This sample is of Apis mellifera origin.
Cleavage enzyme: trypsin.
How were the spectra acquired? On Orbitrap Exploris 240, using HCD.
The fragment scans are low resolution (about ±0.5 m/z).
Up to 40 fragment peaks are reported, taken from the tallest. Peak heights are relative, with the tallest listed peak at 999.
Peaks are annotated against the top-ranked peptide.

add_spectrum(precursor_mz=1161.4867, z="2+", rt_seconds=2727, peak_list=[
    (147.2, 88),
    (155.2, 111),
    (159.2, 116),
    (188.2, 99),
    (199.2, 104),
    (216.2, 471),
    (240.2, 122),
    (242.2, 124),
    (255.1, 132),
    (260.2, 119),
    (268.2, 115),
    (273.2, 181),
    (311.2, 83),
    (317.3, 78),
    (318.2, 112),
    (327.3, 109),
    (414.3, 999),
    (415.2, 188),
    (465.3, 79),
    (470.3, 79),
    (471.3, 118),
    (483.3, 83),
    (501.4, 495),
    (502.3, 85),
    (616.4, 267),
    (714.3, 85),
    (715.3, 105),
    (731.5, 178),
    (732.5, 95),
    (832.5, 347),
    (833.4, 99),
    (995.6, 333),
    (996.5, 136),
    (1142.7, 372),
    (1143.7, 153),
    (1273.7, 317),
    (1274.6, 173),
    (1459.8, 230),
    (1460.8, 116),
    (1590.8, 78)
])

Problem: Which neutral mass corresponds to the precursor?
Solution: 2320.959 Da [(m/z − 1.00728) × 2].

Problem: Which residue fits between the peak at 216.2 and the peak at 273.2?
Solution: Here the gap is 57.0, a match for glycine (G) with its residue mass of 57.0.

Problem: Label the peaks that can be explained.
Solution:
147.2 y1
260.2 y2
317.3 y3
414.3 y4
501.4 y5
616.4 y6
731.5 y7
832.5 y8
995.6 y9
1142.7 y10
1273.7 y11
1459.8 y12
1590.8 y13
216.2 b2
273.2 b3
242.2 y2-H2O
199.2 b2-NH3
255.1 b3-H2O
327.3 b4-NH3
470.3 b6-H2O
471.3 b6-NH3
714.3 b8-H2O
715.3 b8-NH3
188.2 a2
159.2 imm W
415.2 y4 13C
502.3 y5 13C
833.4 y8 13C
996.5 y9 13C
1143.7 y10 13C
1274.6 y11 13C
1460.8 y12 13C

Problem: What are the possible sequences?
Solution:
#1 NTGAGSDEMWMFYTDDSPGIK [0.99]